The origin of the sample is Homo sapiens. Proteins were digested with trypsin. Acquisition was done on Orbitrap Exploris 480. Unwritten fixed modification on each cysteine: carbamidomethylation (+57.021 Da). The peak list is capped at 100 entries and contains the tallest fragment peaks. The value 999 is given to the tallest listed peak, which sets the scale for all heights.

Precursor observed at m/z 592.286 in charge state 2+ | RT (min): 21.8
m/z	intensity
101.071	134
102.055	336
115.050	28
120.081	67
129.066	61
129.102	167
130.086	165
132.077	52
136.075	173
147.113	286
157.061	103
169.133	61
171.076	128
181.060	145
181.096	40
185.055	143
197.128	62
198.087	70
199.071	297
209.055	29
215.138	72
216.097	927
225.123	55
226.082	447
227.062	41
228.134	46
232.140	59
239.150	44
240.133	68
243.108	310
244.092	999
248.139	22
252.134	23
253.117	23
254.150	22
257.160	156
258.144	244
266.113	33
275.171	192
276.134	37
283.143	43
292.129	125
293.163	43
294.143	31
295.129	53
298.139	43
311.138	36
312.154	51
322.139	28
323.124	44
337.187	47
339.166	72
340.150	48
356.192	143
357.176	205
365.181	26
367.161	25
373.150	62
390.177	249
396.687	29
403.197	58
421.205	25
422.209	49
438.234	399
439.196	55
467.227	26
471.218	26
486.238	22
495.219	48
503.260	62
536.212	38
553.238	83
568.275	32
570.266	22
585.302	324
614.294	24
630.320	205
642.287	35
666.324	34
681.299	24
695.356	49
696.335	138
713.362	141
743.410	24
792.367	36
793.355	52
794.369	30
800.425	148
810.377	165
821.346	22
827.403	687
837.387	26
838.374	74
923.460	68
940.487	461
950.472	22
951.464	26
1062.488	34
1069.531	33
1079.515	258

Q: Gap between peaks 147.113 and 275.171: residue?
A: Observed difference: 128.058. Matching residue: glutamine (Q). Residue mass: 128.059.

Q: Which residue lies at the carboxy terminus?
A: That is lysine (K).

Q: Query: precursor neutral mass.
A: 1182.557 Da, calculated as (m/z − 1.00728) × 2.

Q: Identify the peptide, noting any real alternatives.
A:
1) NEINQFYQK, 0.90

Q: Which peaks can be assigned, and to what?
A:
| m/z | ion |
|---|---|
| 101.071 | imm(Q) |
| 102.055 | imm(E) |
| 120.081 | imm(F) |
| 129.102 | y1-H2O |
| 130.086 | y1-NH3 |
| 136.075 | imm(Y) |
| 147.113 | y1 |
| 216.097 | a2 |
| 226.082 | b2-H2O |
| 228.134 | int IN |
| 243.108 | int NQ |
| 244.092 | b2 |
| 248.139 | int QF-CO |
| 257.160 | y2-H2O |
| 258.144 | y2-NH3 |
| 275.171 | y2 |
| 276.134 | int QF |
| 283.143 | int FY-CO |
| 292.129 | int YQ |
| 311.138 | int FY |
| 339.166 | b3-H2O |
| 340.150 | b3-NH3 |
| 356.192 | int INQ |
| 357.176 | b3 |
| 390.177 | int NQF |
| 421.205 | y3-NH3 |
| 438.234 | y3 |
| 439.196 | int QFY |
| 471.218 | b4 |
| 503.260 | int INQF |
| 553.238 | int NQFY |
| 568.275 | y4-NH3 |
| 585.302 | y4 |
| 696.335 | y5-NH3 |
| 713.362 | y5 |
| 810.377 | y6-NH3 |
| 827.403 | y6 |
| 923.460 | y7-NH3 |
| 940.487 | y7 |
| 1069.531 | y8 |

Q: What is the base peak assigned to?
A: The peak at m/z 244.092 is b2: the first 2 residues (NE), charge 1+.